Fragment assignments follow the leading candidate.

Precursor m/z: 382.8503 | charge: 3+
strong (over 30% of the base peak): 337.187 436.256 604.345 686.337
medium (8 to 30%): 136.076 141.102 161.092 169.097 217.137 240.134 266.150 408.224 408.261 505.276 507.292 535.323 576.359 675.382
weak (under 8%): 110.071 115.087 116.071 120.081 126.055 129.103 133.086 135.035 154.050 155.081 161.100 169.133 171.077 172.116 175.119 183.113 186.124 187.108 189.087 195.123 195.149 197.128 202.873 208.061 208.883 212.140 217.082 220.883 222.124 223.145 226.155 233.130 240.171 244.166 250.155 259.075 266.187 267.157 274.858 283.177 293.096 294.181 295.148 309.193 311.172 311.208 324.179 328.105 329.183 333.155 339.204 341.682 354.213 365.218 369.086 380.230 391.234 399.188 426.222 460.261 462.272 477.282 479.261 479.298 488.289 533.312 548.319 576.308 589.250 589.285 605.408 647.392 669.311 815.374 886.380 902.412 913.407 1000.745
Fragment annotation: y5 (686.337); immonium Y (136.076); a2 (217.137); y4 (589.285); y7 (902.412); y1 (175.119); immonium H (110.071); y3 (426.222); y6-H2O^2+ (399.188); y6 (815.374); y5-NH3 (669.311); y4^2+ (295.148)
Sequence: MISEPYNHR
Match probability: 90%
Also possible: none in contention
Modifications: none; Elemental formula: C49H75N15O15S; Monoisotopic mass: 1145.5288 Da; Intensity explained: 13%; Bonds covered: 6 of 8; Protein's organism: Homo sapiens; Order not fixed by the main ion series: M1-I2, N7-H8

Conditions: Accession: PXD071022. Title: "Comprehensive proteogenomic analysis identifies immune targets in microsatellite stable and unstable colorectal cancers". Species: Homo sapiens. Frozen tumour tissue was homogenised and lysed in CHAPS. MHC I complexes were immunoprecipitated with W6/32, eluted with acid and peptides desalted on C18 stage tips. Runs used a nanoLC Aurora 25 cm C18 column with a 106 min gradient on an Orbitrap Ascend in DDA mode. No digest: the peptides were measured without adding a protease. Data were collected on Orbitrap Ascend.